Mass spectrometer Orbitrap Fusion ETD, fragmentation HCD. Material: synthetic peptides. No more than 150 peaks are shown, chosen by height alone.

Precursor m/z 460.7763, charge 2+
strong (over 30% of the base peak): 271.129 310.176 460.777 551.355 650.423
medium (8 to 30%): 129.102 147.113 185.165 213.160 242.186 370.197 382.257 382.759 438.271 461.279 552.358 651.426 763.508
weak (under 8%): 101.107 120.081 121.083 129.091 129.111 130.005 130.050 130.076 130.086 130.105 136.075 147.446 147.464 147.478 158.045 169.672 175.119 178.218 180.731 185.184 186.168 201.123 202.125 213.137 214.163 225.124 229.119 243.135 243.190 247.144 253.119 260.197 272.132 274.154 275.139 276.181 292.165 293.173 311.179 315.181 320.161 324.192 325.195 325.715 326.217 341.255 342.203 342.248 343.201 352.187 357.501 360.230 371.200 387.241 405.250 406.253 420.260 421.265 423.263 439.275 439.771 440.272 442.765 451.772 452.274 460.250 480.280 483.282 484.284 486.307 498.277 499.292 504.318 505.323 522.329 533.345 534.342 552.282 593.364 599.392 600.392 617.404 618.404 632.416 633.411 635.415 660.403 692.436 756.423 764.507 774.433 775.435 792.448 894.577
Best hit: [Acetyl]-DLVLKYK [0.85]
Modified residues: acetylation on the N-terminus
Elemental formula: C44H73N9O12
Matched intensity: 92%
Bonds covered: 6 of 6
Order not shown by the fragments: none
Peak identities:
ion	m/z
y1	147.113
y2	310.176
y3	438.271
y4	551.355
y4++	276.181
y5	650.423
y5++	325.715
y6	763.508
y6++	382.257
b1	158.045
b2	271.129
b3	370.197
b4	483.282
b6	774.433
y1-H2O	129.102
y1-NH3	130.086
y2-H2O	292.165
y3-H2O	420.260
y4-H2O	533.345
b2-H2O	253.119
b3-H2O	352.187
b5-H2O	593.364
b6-H2O	756.423
a1	130.050
a2	243.135
a3	342.203
p-H2O++	451.772
p++	460.777
internal LV-CO	185.165
internal LV	213.160
internal LK	242.186
internal VLK	341.255
internal LKY	405.250
internal VLKY	504.318
immonium K	101.107
immonium Y	136.075
internal LV-CO isotope	186.168
internal LV isotope	214.163
internal LK isotope	243.190
b2 isotope	272.132
y2 isotope	311.179
y5++ isotope	326.217
b3 isotope	371.200
y6++ isotope	382.759
internal LKY isotope	406.253
y3-H2O isotope	421.265
y3 isotope	439.275
p-H2O++ isotope	452.274
p++ isotope	461.279
b4 isotope	484.284
internal VLKY isotope	505.323
y4 isotope	552.358
y5 isotope	651.426
y6 isotope	764.507
b6 isotope	775.435